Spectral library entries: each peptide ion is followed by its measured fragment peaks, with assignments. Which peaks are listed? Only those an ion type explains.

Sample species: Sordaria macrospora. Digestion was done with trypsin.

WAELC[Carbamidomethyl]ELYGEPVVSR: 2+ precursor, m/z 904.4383
  133.043 <41> = immonium C(cam)
  175.119 <80> = y1
  230.129 <168> = a2
  258.124 <307> = b2
  262.151 <138> = y2
  274.121 <45> = internal-LC[Carbamidomethyl]
  290.080 <82> = internal-C[Carbamidomethyl]E
  361.218 <80> = y3
  385.152 <60> = internal-ELC[Carbamidomethyl]-H2O
  387.166 <439> = b3
  403.164 <157> = internal-ELC[Carbamidomethyl]
  472.254 <47> = a4
  500.250 <74> = b4
  557.340 <622> = y5
  686.384 <106> = y6
  743.403 <811> = y7
  789.325 <63> = b6
  902.402 <45> = b7
  906.467 <999> = y8
  1019.549 <515> = y9
  1130.581 <64> = y10-H2O
  1148.594 <519> = y10
  1308.624 <848> = y11
  1421.714 <387> = y12
  1550.757 <257> = y13
  1621.781 <99> = y14
Match confidence: firm, 99%

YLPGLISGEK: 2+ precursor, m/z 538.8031
  84.045 <48> = immonium E-H2O
  84.081 <101> = immonium K-NH3
  86.097 <581> = immonium L/I
  102.055 <35> = immonium E
  129.102 <202> = y1-H2O
  130.086 <74> = y1-NH3
  136.075 <776> = immonium Y
  147.113 <129> = y1
  155.082 <118> = internal-PG
  173.129 <34> = internal-IS-CO
  201.124 <30> = internal-IS
  249.160 <800> = a2
  268.165 <163> = internal-LPG
  277.154 <139> = b2
  333.178 <46> = y3
  381.249 <59> = internal-LPGL
  400.729 <657> = y8 2+
  420.209 <244> = y4
  533.292 <155> = y5
  646.376 <139> = y6
  703.399 <467> = y7
  800.450 <999> = y8
Match confidence: firm, 99%

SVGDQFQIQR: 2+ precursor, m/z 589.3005
  84.045 <27> = immonium Q-NH3
  86.097 <135> = immonium L/I
  101.071 <86> = immonium Q
  120.081 <48> = immonium F
  159.113 <999> = a2
  173.055 <37> = internal-GD
  175.119 <158> = y1
  187.107 <241> = b2
  226.118 <38> = b3-H2O
  244.093 <37> = internal-DQ
  244.129 <29> = b3
  301.113 <61> = internal-GDQ
  303.177 <131> = y2
  416.260 <143> = y3
  544.317 <228> = y4
  691.388 <351> = y5
  802.415 <70> = y6-NH3
  819.445 <240> = y6
  934.471 <82> = y7
  974.457 <37> = y8-NH3
  991.492 <763> = y8
Match confidence: firm, 99%

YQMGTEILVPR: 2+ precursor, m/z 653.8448
  136.076 <610> = immonium Y
  175.119 <33> = y1
  255.145 <35> = y2-NH3
  264.135 <23> = a2
  272.171 <203> = y2
  275.102 <120> = b2-NH3
  292.129 <415> = b2
  371.240 <77> = y3
  419.159 <13> = internal-MGTE
  423.167 <15> = b3
  484.324 <116> = y4
  563.307 <57> = y10-H2O 2+
  597.407 <124> = y5
  726.451 <117> = y6
  827.500 <86> = y7
  866.507 <36> = y8-H2O
  884.520 <488> = y8
  997.549 <52> = y9-H2O
  1015.559 <999> = y9
  1126.595 <88> = y10-NH3
  1143.618 <12> = y10
Match confidence: firm, 99%